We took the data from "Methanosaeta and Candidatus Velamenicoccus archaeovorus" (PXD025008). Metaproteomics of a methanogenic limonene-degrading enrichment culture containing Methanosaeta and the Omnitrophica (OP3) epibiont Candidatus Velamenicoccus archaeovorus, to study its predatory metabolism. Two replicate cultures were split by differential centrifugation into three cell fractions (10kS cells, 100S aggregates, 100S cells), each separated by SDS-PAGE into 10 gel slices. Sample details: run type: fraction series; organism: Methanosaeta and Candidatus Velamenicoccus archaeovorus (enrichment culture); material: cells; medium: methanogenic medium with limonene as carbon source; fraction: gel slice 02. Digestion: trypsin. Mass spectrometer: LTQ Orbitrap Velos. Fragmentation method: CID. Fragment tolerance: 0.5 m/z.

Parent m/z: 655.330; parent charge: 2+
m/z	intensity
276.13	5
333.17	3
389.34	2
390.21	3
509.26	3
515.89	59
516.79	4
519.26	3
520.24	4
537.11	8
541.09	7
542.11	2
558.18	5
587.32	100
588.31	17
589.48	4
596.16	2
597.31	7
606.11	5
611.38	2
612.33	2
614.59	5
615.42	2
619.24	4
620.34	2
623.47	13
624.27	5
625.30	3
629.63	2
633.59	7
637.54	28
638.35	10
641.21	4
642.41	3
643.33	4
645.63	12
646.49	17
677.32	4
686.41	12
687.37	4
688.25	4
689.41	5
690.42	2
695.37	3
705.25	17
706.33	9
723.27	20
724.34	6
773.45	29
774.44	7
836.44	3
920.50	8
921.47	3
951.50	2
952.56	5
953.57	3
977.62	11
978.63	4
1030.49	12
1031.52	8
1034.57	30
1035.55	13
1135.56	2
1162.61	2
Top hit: M[+15.9949]QGGFSVPTTIR (99%)
Bond coverage: 9 of 11 | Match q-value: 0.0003
Fragment ions:
276.13	5	b2
333.17	3	b3
389.34	2	y3
390.21	3	b4
509.26	3	?
515.89	59	?
516.79	4	?
519.26	3	b5-H2O
520.24	4	b5-NH3
537.11	8	b5
541.09	7	?
542.11	2	?
558.18	5	?
587.32	100	y5
588.31	17	y5+i
589.48	4	?
596.16	2	?
597.31	7	?
606.11	5	?
611.38	2	?
612.33	2	?
614.59	5	?
615.42	2	?
619.24	4	?
620.34	2	?
623.47	13	?
624.27	5	b6
625.30	3	?
629.63	2	?
633.59	7	?
637.54	28	?
638.35	10	?
641.21	4	?
642.41	3	?
643.33	4	?
645.63	12	?
646.49	17	precursor-H2O^2
677.32	4	?
686.41	12	y6
687.37	4	y6+i
688.25	4	?
689.41	5	?
690.42	2	?
695.37	3	?
705.25	17	b7-H2O
706.33	9	b7-H2O+i
723.27	20	b7
724.34	6	b7+i
773.45	29	y7
774.44	7	y7+i
836.44	3	?
920.50	8	y8
921.47	3	?
951.50	2	?
952.56	5	?
953.57	3	?
977.62	11	y9
978.63	4	y9+i
1030.49	12	?
1031.52	8	?
1034.57	30	y10
1035.55	13	y10+i
1135.56	2	b11
1162.61	2	y11